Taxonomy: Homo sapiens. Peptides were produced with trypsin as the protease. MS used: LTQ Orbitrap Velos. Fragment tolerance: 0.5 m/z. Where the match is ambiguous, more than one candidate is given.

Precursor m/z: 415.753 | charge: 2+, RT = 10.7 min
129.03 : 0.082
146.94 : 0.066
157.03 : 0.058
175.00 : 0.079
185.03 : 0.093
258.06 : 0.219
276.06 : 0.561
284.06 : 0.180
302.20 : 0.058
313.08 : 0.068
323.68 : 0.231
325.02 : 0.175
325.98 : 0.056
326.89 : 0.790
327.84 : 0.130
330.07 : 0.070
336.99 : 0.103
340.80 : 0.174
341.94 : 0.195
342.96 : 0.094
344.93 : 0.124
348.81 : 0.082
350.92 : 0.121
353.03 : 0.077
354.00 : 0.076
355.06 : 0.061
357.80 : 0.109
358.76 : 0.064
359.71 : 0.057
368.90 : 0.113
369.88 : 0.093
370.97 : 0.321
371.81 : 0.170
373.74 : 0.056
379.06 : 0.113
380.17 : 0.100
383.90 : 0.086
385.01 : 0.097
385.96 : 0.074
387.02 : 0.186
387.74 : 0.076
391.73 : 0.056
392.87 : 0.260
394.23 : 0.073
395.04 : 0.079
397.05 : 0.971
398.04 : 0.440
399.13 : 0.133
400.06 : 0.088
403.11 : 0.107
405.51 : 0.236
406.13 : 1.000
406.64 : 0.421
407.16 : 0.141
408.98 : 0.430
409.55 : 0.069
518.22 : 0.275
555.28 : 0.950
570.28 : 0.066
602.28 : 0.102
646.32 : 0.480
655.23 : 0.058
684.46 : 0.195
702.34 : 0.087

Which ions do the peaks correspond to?
m/z 146.94: y(1) +K
m/z 276.06: y(2) +E
m/z 518.22: y(4) +LE
m/z 646.32: y(5) +K
m/z 323.68: y(5)++
m/z 185.03: b(2) +AL
m/z 313.08: b(3) +K
m/z 555.28: b(5) +LE
m/z 684.46: b(6) +E
m/z 129.03: y(1)-H2O
m/z 258.06: y(2)-H2O
m/z 157.03: a(2)
m/z 406.64: precursor-H2O++

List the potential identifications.
1) ALKLEEK, high

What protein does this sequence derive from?
Complement C3 (C3, P01024), residues 1593 to 1599; it is shared, with other genes numbering 1.

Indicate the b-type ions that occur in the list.
b2, b3, b5 and b6.

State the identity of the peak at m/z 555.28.
The signal at m/z 555.28 is annotated b(5): the first 5 residues (ALKLE), charge 1+.

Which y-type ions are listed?
y1, y2, y4 and y5.